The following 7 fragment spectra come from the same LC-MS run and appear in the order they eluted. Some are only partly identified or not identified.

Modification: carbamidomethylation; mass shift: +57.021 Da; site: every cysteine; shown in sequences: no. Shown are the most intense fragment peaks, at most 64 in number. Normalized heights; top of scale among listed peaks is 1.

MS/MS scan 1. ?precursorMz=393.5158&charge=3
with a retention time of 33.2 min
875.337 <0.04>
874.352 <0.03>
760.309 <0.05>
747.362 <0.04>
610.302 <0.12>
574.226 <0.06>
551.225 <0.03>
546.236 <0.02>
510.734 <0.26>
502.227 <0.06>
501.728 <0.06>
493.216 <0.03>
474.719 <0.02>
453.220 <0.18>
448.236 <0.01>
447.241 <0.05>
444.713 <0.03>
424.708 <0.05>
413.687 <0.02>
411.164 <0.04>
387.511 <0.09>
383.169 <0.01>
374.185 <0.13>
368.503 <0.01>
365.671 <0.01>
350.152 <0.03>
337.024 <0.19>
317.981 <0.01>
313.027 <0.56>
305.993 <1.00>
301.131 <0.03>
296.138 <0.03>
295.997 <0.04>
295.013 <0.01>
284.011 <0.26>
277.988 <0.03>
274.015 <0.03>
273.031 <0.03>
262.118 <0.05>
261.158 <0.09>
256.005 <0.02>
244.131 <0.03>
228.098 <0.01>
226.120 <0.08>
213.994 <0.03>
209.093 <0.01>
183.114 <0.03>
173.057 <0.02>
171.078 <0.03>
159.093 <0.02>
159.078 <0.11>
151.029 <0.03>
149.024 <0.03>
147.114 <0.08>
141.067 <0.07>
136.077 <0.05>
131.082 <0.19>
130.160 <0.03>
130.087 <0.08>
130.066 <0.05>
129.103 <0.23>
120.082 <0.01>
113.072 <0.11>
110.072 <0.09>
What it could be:
  GTDGTHYWNK	0.99
Theoretical neutral mass: 1177.5152 Da
Error: +8.8 ppm
Explained intensity: 42%
Cleavages seen: 8 of 9
Measured neutral mass: 1177.526 Da
Assigned peaks:
- 110.072: H immonium
- 129.103: y1-18
- 130.087: y1-17
- 131.082: y2^2+
- 136.077: Y immonium
- 141.067: b2-18
- 147.114: y1
- 159.078: b2
- 159.093: W immonium
- 244.131: y2-17
- 261.158: y2
- 296.138: int GTH
- 365.671: y5-17^2+
- 374.185: y5^2+
- 387.511: precursor-18^3+
- 411.164: int DGTH
- 424.708: y6^2+
- 447.241: y3
- 453.220: y7^2+
- 501.728: y8-18^2+
- 502.227: y8-18^2+ M+1
- 510.734: y8^2+
- 551.225: b6-18
- 610.302: y4
- 747.362: y5

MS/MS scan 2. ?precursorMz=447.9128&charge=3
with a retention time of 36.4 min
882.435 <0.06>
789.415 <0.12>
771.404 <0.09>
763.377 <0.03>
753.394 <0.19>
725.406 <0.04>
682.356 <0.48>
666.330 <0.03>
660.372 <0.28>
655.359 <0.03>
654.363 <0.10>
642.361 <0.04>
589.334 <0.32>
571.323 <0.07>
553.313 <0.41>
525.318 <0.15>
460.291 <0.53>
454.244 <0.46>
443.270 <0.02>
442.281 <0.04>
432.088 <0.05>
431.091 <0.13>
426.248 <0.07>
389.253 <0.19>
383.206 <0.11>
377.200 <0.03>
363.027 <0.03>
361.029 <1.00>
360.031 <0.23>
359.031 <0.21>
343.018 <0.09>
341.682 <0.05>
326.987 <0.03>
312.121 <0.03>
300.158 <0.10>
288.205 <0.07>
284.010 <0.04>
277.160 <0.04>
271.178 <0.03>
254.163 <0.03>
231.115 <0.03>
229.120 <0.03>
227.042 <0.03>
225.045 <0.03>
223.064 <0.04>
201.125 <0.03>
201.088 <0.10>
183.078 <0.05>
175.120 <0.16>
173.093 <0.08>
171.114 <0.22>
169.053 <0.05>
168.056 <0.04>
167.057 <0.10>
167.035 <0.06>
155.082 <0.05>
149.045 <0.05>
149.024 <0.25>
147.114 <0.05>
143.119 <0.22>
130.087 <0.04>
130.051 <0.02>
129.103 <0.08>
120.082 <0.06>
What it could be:
  RPEAVEAEATLR	0.99
Theoretical neutral mass: 1340.7048 Da
Error: +8.7 ppm
Explained intensity: 63%
Cleavages seen: 10 of 11
Measured neutral mass: 1340.717 Da
Assigned peaks:
- 143.119: int AV-28
- 155.082: int AT-18
- 171.114: int AV
- 173.093: int AT
- 175.120: y1
- 183.078: int EA-18
- 201.088: int EA
- 201.125: int VE-28
- 229.120: int VE
- 254.163: b2
- 271.178: y2-17
- 277.160: b5^2+
- 288.205: y2
- 300.158: int EAV
- 341.682: b6^2+
- 377.200: b7^2+
- 383.206: b3
- 389.253: y3
- 426.248: a4
- 442.281: y4-18
- 454.244: b4
- 460.291: y4
- 525.318: a5
- 553.313: b5
- 571.323: y5-18
- 589.334: y5
- 642.361: y6-18
- 654.363: a6
- 660.372: y6
- 682.356: b6
- 753.394: b7
- 771.404: y7-18
- 789.415: y7
- 882.435: b8

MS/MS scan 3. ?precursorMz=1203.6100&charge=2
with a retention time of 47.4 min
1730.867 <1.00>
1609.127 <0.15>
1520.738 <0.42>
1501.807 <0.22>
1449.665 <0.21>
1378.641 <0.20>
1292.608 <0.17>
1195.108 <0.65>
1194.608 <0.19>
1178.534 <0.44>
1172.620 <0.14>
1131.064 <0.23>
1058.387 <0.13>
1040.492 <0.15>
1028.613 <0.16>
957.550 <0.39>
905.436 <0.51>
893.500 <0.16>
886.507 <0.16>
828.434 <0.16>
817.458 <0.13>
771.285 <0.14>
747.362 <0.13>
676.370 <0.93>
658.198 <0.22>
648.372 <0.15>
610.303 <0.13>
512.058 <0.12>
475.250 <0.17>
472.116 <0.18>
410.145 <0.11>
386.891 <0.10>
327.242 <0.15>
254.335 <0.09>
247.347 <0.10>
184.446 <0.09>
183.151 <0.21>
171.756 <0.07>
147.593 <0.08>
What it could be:
  KVVYGEPIAASLGTDGTHYWNK	0.90
Theoretical neutral mass: 2405.2016 Da
Error: +1.6 ppm
Explained intensity: 69%
Cleavages seen: 9 of 21
Measured neutral mass: 2405.205 Da
Assigned peaks:
- 327.242: b3
- 610.303: y4
- 648.372: a6
- 676.370: b6
- 747.362: y5
- 886.507: b8
- 905.436: y7
- 957.550: b9
- 1040.492: y19^2+
- 1131.064: y21-17^2+
- 1178.534: y10
- 1194.608: precursor-18^2+
- 1195.108: precursor-17^2+
- 1378.641: y12
- 1449.665: y13
- 1501.807: b15
- 1520.738: y14
- 1730.867: y16

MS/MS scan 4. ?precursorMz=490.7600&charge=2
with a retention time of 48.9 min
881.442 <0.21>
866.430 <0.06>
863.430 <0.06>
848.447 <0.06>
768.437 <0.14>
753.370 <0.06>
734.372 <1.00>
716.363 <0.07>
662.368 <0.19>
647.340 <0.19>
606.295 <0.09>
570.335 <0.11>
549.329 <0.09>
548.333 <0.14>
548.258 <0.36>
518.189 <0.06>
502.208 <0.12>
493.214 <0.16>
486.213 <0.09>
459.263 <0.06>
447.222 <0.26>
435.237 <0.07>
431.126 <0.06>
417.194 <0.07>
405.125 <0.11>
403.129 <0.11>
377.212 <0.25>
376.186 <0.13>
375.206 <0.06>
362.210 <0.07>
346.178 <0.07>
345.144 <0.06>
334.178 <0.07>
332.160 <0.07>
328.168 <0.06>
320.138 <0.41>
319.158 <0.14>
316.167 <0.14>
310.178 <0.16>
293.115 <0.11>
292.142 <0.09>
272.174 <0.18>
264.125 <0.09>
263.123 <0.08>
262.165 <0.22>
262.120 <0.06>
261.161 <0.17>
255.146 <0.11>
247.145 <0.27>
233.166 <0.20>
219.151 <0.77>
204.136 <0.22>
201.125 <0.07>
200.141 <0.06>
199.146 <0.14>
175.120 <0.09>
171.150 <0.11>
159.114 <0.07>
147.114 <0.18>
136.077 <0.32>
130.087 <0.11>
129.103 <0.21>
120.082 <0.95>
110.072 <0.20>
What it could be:
  VFSVTAGDGK	0.99
Theoretical neutral mass: 979.4975 Da
Error: +8.1 ppm
Explained intensity: 46%
Cleavages seen: 7 of 9
Measured neutral mass: 979.505 Da
Assigned peaks:
- 120.082: F immonium
- 129.103: y1-18
- 130.087: y1-17
- 147.114: y1
- 201.125: int VT
- 204.136: y2
- 219.151: a2
- 247.145: b2
- 316.167: b3-18
- 334.178: b3
- 345.144: int TAGD
- 376.186: y4
- 447.222: y5
- 647.340: y7
- 716.363: y8-18
- 734.372: y8
- 863.430: y9-18
- 881.442: y9

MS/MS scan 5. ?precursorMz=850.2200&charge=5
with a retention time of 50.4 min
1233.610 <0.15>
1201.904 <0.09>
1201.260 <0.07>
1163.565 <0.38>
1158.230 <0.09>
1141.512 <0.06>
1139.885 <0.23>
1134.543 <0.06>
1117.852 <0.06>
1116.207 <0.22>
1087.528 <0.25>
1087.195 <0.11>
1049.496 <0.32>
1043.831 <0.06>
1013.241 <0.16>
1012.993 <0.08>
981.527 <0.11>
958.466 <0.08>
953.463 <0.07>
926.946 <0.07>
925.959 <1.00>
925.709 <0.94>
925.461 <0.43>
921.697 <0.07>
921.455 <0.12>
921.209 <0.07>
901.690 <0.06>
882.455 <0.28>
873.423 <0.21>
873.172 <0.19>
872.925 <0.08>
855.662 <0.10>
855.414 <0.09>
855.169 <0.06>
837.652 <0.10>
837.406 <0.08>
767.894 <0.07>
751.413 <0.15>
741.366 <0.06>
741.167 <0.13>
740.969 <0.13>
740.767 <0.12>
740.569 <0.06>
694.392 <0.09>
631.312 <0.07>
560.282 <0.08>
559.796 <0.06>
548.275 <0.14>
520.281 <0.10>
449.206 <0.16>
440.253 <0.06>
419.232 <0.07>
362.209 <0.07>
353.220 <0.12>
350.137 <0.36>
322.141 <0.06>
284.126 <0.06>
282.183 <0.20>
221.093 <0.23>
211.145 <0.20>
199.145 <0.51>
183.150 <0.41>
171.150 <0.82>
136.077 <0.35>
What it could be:
  VVYGEPIAASLGTDGTHYWN(deam)KEWHHAAHHVMGPPLRPD	0.60
  VVYGEPIAASLGTDGTHYWNKEWHHAAHHVMGPPLRPD as its M+1 isotope	0.30
Deamidation and a 13C precursor both add about 1 Da.
Measured neutral mass: 4246.064 Da
Assigned peaks for the leading candidate:
- 136.077: Y immonium
- 171.150: a2
- 199.145: b2
- 282.183: int PIA
- 284.126: int GEP
- 350.137: int YGE
- 353.220: int PIAA
- 362.209: b3
- 419.232: b4
- 440.253: int PIAAS
- 449.206: int VYGE
- 520.281: a5
- 548.275: b5
- 559.796: y10^2+
- 694.392: y6
- 751.413: y7
- 767.894: y14^2+
- 882.455: y8
- 981.527: y9
- 1043.831: b28^3+
- 1087.528: y28^3+

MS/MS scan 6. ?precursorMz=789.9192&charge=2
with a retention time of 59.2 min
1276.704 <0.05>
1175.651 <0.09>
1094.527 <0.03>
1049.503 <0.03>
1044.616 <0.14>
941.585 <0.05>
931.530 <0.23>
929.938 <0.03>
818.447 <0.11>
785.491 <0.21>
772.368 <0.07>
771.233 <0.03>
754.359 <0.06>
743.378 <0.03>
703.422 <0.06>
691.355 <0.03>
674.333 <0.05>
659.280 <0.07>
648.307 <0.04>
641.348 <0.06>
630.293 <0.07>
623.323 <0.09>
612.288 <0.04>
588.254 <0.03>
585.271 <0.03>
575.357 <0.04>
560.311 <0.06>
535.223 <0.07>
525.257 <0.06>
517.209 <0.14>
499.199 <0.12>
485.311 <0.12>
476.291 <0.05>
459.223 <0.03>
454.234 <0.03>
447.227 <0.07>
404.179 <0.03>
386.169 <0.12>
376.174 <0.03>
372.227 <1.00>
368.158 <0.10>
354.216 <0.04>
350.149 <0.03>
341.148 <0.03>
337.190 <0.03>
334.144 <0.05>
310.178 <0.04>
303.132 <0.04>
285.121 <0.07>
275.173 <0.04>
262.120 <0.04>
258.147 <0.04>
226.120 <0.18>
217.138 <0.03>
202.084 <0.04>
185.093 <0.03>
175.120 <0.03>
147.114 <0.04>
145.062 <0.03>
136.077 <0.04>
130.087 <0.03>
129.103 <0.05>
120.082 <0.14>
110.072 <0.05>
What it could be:
  SGGTTMIIDFAIPQK	0.99
Theoretical neutral mass: 1577.8123 Da
Error: +7.3 ppm
Explained intensity: 65%
Cleavages seen: 12 of 14
Measured neutral mass: 1577.824 Da
Assigned peaks:
- 120.082: F immonium
- 129.103: y1-18
- 130.087: y1-17
- 145.062: b2
- 147.114: y1
- 202.084: b3
- 226.120: int PQ
- 258.147: y2-17
- 275.173: y2
- 285.121: b4-18
- 303.132: b4
- 334.144: int TTM
- 354.216: y3-18
- 372.227: y3
- 386.169: b5-18
- 404.179: b5
- 447.227: int IDFA
- 485.311: y4
- 517.209: b6-18
- 535.223: b6
- 630.293: b7-18
- 648.307: b7
- 703.422: y6
- 743.378: b8-18
- 818.447: y7
- 931.530: y8
- 1044.616: y9
- 1094.527: b11
- 1175.651: y10
- 1276.704: y11

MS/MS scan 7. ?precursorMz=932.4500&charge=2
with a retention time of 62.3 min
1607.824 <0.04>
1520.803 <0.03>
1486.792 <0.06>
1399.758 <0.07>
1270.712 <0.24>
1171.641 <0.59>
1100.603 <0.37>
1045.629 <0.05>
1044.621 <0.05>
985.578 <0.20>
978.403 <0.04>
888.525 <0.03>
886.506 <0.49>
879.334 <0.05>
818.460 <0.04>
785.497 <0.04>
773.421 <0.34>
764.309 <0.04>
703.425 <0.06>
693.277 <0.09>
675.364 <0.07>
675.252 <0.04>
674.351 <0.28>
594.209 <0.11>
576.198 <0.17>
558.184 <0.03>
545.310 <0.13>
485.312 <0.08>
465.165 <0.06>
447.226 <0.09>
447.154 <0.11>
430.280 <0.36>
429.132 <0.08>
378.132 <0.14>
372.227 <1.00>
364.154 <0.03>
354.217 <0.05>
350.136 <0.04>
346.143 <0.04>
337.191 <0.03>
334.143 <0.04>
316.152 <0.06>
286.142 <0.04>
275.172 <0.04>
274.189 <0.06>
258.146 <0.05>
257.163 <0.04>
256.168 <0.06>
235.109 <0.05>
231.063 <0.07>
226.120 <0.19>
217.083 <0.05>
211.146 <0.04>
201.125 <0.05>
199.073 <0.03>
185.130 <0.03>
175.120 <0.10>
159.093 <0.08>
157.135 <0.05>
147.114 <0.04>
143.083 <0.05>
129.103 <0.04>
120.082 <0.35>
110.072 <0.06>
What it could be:
  DDFSEVADVLVEDGVVR	0.90
Theoretical neutral mass: 1862.8898 Da
Error: -2.3 ppm
Explained intensity: 65%
Cleavages seen: 14 of 16
Measured neutral mass: 1862.885 Da
Assigned peaks:
- 120.082: F immonium
- 175.120: y1
- 199.073: int SE-18
- 217.083: int SE
- 231.063: b2
- 235.109: int FS
- 256.168: int GVV
- 257.163: y2-17
- 274.189: y2
- 286.142: int VAD
- 316.152: int SEV
- 346.143: int FSE-18
- 350.136: a3
- 364.154: int FSE
- 378.132: b3
- 430.280: y4
- 447.154: b4-18
- 465.165: b4
- 545.310: y5
- 576.198: b5-18
- 594.209: b5
- 674.351: y6
- 693.277: b6
- 764.309: b7
- 773.421: y7
- 886.506: y8
- 985.578: y9
- 1100.603: y10
- 1171.641: y11
- 1270.712: y12
- 1399.758: y13
- 1486.792: y14

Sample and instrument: The material is from Homo sapiens. Fragmentation | HCD.